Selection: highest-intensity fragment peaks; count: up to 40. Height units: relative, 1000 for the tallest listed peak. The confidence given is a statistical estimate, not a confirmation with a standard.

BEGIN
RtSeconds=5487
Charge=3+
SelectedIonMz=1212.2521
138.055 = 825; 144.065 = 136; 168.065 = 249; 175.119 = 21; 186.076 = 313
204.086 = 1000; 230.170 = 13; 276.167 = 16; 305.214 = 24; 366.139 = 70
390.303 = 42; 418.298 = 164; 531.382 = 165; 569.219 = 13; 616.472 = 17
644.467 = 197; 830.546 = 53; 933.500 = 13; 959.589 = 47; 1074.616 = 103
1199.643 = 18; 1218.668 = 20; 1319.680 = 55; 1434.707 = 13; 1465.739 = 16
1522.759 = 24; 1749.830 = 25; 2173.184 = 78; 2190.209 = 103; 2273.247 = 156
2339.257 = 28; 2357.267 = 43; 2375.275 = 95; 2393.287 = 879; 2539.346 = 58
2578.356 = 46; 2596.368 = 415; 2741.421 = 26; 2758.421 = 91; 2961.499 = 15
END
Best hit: [TMTpro]-ILIWEDGSLEINN[Glycan:HexNAc4Hex3Fuc1]ITR, probability 0.90
Modifications: a TMTpro tag on the N-terminus and an N-glycan of composition HexNAc4Hex3Fuc1 on N13 | Molecular formula: C148[13C]7H253N27[15N]2O69 | Cleavages seen: 9 of 15
Assignments: 138.06 HexNAc fragment, 144.07 HexNAc fragment, 168.07 HexNAc-2H2O, 175.12 y1, 186.08 HexNAc-H2O, 204.09 HexNAc, 276.17 y2, 305.21 tag ion, 366.14 HexHexNAc, 390.30 a1, 418.30 b1, 531.38 b2, 616.47 a3, 644.47 b3, 830.55 b4, 959.59 b5, 1074.62 b6, 1218.67 b8, 2190.21 Y0, 2393.29 Y1, 2539.35 Y1+Fuc, 2596.37 Y2, 2758.42 Y3

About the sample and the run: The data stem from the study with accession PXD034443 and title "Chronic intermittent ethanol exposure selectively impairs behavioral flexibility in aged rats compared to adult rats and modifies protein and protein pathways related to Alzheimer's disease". Organism of origin: Rattus norvegicus. Conditions of this sample: material: hippocampus; time: aged (70 weeks old at start); tmt mix: ethanol gavage and water gavage rats; fraction: 4. Digestion was done with trypsin. The experiment used Q Exactive HF as its mass spectrometer.